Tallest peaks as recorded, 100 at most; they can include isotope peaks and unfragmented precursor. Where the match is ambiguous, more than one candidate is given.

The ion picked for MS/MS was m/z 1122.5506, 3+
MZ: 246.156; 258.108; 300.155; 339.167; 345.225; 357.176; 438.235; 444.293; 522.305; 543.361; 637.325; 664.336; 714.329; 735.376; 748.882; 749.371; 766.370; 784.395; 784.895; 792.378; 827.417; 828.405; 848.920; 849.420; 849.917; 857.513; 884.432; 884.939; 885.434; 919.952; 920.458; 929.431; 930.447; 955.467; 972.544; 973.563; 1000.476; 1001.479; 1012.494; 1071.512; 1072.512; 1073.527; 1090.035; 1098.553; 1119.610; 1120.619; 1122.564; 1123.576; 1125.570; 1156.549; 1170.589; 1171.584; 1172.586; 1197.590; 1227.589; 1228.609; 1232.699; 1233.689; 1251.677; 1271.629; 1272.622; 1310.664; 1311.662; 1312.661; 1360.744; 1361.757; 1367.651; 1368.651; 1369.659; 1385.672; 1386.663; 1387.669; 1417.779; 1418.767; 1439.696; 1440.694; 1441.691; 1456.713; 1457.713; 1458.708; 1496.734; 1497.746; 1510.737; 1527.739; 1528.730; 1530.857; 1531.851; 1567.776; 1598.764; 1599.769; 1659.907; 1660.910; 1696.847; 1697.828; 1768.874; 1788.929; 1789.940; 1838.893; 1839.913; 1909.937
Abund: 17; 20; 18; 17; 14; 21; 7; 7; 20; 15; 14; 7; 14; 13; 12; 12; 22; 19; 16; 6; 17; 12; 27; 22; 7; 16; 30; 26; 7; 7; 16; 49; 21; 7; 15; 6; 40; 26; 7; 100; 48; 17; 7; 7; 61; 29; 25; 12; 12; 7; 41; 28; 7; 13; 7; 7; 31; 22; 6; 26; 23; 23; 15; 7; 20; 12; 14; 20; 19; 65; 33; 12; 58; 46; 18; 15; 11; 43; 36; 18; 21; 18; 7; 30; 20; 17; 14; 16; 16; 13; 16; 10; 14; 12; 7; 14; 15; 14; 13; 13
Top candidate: LDALGAAQADRDLWAEAAAANTVAAYEDYLAR (confident, 99%)
Mods: none; Share of listed intensity explained: 60%; Bond coverage: 19 of 31; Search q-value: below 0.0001; Taxon: Paracoccus denitrificans
Fragment annotation: 246.156 y2 | 300.155 b3 | 522.305 y4 | 637.325 y5 | 748.882 b14++ | 766.370 y6 | 784.395 b15++ | 784.895 b15++ isotope | 848.920 b16++ | 849.420 b16++ isotope | 849.917 b16++ 2nd isotope | 884.432 b17++ | 884.939 b17++ isotope | 885.434 b17++ 2nd isotope | 919.952 b18++ | 929.431 y7 | 955.467 b19++ | 1000.476 y8 | 1001.479 y8 isotope | 1071.512 y9 | 1072.512 y9 isotope | 1090.035 b22-NH3++ | 1098.553 b22++ | 1170.589 y10 | 1171.584 y10 isotope | 1172.586 y10 2nd isotope | 1197.590 b12 | 1271.629 y11 | 1272.622 y11 isotope | 1310.664 b13 | 1311.662 b13 isotope | 1312.661 b13 2nd isotope | 1367.651 y12-H2O | 1368.651 y12-NH3 | 1369.659 y12-NH3 isotope | 1385.672 y12 | 1386.663 y12 isotope | 1439.696 y13-NH3 | 1440.694 y13-NH3 isotope | 1441.691 y13-NH3 2nd isotope | 1456.713 y13 | 1457.713 y13 isotope | 1496.734 b14 | 1497.746 b14 isotope | 1510.737 y14-NH3 | 1527.739 y14 | 1528.730 y14 isotope | 1567.776 b15 | 1598.764 y15 | 1599.769 y15 isotope | 1696.847 b16 | 1838.893 b18 | 1909.937 b19
Probable co-eluting peptide: EQVVEELGQIFDASGVVVVAR [z=2] - 258.108 b2 | 345.225 y3 | 357.176 b3 | 444.293 y4 | 543.361 y5 | 714.329 b6 | 827.417 b7 | 857.513 y9 | 972.544 y10 | 1012.494 b9 | 1119.610 y11 | 1125.570 b10 | 1232.699 y12 | 1387.669 b12 | 1417.779 y14 | 1458.708 b13 | 1530.857 y15 | 1659.907 y16

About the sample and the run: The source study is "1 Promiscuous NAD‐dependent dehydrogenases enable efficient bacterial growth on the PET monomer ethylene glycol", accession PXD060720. The sample analysed here came from Paracoccus denitrificans SD1. The sample: material: cells. Proteins were digested with trypsin. MS/MS on Orbitrap Exploris 480, fragmentation by HCD.